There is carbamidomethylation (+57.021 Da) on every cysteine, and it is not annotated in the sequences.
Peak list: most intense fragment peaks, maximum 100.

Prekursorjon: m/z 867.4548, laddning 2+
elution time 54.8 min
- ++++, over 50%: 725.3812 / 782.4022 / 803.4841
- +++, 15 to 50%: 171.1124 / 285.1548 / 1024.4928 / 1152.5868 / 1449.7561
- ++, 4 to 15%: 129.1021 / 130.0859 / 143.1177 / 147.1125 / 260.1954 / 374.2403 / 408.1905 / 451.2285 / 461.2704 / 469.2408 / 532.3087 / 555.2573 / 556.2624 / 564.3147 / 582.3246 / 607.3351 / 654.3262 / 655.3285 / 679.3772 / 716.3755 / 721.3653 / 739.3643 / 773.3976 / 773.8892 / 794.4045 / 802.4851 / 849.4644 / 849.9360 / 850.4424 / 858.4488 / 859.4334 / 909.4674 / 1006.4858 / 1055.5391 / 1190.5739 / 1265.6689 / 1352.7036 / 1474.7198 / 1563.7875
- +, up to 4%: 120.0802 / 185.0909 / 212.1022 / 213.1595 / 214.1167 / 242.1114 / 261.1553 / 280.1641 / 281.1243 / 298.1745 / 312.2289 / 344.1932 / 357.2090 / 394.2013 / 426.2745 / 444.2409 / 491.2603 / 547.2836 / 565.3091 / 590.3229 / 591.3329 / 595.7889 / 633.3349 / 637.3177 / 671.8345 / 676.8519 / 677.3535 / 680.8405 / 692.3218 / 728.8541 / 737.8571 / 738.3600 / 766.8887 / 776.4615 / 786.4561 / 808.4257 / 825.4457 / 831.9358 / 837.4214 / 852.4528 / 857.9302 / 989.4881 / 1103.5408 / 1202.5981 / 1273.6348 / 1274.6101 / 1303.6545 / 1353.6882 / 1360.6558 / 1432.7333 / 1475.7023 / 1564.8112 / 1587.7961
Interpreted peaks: 147.1125 is y1, 260.1954 is y2, 374.2403 is y3, 461.2704 is y4, 532.3087 is y5, 679.3772 is y6, 808.4257 is y7, 909.4674 is y8, 1024.4928 is y9, 1152.5868 is y10, 1265.6689 is y11, 633.3349 is y11 2+, 1352.7036 is y12, 676.8519 is y12 2+, 1449.7561 is y13, 725.3812 is y13 2+, 1563.7875 is y14, 782.4022 is y14 2+, 831.9358 is y15 2+, 171.1124 is b2, 285.1548 is b3, 469.2408 is b5, 582.3246 is b6, 825.4457 is b8, 1055.5391 is b10, 1202.5981 is b11, 1273.6348 is b12, 637.3177 is b12 2+, 1360.6558 is b13, 680.8405 is b13 2+, 1474.7198 is b14, 737.8571 is b14 2+, 1587.7961 is b15, 794.4045 is b15 2+, 129.1021 is y1-H2O, 130.0859 is y1-NH3, 357.2090 is y3-NH3, 444.2409 is y4-NH3, 1006.4858 is y9-H2O, 1432.7333 is y13-NH3, 716.3755 is y13-H2O 2+, 773.3976 is y14-H2O 2+, 773.8892 is y14-NH3 2+, 451.2285 is b5-H2O, 564.3147 is b6-H2O, 671.8345 is b13-H2O 2+, 728.8541 is b14-H2O 2+, 143.1177 is a2, 858.4488 is precursor-H2O 2+, 185.0909 is internal PS, 212.1022 is internal NP, 214.1167 is internal VN, 280.1641 is internal PSI-H2O, 298.1745 is internal PSI, 120.0802 is imm. F, 677.3535 is y12 2+ M+1, 738.3600 is b14 2+ M+1
Likeliest peptide: AVNPSIKDTEFASNIK
Assignment confidence: very strong
Elemental formula: C76H124N20O26 | Calculated monoisotopic mass: 1732.8996 Da | Precursor mass error: -2.6 ppm | Matched intensity: 65% | Cleavages seen: 15 of 15 | Measured neutral mass: 1732.895 Da | Stretches of unproven order: none

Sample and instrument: Protease: trypsin. The instrument in this experiment was Orbitrap Exploris 480; ions were fragmented by HCD.